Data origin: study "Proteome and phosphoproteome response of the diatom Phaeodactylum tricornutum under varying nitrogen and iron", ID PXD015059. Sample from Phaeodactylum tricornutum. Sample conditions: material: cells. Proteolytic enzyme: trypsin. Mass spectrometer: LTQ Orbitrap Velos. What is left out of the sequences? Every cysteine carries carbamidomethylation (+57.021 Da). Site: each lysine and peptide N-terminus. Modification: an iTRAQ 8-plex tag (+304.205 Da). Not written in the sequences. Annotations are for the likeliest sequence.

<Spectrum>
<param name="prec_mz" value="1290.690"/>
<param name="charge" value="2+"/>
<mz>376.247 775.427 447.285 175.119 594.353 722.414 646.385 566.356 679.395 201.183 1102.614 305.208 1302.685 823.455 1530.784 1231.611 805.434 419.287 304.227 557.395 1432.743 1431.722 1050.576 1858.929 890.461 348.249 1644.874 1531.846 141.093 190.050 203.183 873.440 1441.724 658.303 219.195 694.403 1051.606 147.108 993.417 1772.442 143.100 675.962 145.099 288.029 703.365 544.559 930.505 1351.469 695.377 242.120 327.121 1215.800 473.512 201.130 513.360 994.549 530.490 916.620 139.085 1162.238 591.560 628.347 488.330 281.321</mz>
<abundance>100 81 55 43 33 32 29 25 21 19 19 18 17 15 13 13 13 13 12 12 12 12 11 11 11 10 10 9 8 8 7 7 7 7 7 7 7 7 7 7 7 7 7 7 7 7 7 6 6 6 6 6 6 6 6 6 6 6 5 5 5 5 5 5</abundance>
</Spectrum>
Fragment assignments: 175.119: y1; 348.249: a1; 376.247: b1; 419.287: a2; 447.285: b2; 566.356: a3; 594.353: b3; 646.385: y6; 722.414: b4; 775.427: y7; 823.455: b5; 873.440: y8-NH3; 890.461: y8; 1050.576: b7; 1102.614: y10; 1302.685: y12; 1431.722: y13; 1530.784: y14; 1644.874: y15
Rank 1: AAFQTLNVEAELVDEASTVIR
Confidence: confident
Next best: none close
Modifications: only the fixed ones
Chemical formula: C106[13C]7H186N29[15N]O38
Calculated monoisotopic mass: 2579.3750 Da
Matched intensity: 60%
Bonds covered: 14 of 20
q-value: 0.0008
Source protein: Globin family profile domain-containing protein (PTTT1_LOCUS37814, A0A8J9TB17)
Position in protein: 109-129
Neutral mass: 2579.365 Da
Residues whose order the peaks leave open: A10-E11, L12-V13, A16-I20